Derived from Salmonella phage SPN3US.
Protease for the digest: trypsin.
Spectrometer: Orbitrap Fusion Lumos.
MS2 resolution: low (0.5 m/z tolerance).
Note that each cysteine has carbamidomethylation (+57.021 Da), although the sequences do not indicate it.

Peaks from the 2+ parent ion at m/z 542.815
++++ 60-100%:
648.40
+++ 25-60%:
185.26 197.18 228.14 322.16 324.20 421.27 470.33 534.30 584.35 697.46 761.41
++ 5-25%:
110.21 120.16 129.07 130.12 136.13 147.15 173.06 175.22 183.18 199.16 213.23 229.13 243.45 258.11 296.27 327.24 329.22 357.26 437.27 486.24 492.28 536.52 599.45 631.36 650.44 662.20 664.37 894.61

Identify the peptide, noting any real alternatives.
(-17.03)-QIVLNLVM(+15.99)R - 99%

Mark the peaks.
y_1	175.22
a_2	197.18
a_3	296.27
y_2	322.16
b_3	324.20
y_3	421.27
b_4	437.27
y_4	534.30
y_5-NH3	631.36
y_5	648.40
b_6	664.37
y_6	761.41

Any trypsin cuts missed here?
Zero missed sites.